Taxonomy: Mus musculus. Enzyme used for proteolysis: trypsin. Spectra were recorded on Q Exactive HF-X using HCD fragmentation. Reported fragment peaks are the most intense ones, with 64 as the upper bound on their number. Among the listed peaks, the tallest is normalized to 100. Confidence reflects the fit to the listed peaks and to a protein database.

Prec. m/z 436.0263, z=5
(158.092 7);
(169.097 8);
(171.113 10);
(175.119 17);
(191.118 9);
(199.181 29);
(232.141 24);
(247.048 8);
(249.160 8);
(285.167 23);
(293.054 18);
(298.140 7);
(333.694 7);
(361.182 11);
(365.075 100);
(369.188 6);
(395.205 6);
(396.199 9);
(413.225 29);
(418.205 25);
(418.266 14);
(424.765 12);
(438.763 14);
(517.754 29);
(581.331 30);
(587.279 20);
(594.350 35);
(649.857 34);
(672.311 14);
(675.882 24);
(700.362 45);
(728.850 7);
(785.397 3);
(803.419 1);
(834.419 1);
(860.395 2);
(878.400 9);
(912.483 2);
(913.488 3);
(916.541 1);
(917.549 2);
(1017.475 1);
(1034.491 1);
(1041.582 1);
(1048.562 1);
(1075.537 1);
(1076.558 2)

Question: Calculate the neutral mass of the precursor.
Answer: Computed: 2175.095 Da. Method: (m/z − 1.00728) × 5.

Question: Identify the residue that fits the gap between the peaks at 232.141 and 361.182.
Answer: A difference of 129.041 is observed; it matches glutamate (E), residue mass 129.043.

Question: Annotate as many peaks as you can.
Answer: 158.092 is y1-NH3 | 175.119 is y1 | 232.141 is y2 | 285.167 is b2 | 298.140 is internal PAE | 333.694 is b5++ | 361.182 is y3 | 413.225 is internal QRQ | 418.205 is y4 | 438.763 is b7++ | 581.331 is b10++ | 649.857 is b11++ | 860.395 is y8-H2O | 878.400 is y8

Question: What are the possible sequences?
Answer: RQRQPPLLGDHPAEYGEGR
Match probability: 99%

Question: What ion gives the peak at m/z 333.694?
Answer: m/z 333.694 represents b5++, namely the first 5 residues (RQRQP), charge 2+.

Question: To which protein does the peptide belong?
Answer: Heterogeneous nuclear ribonucleoprotein L (Hnrnpl, G5E924), residues 292 to 310.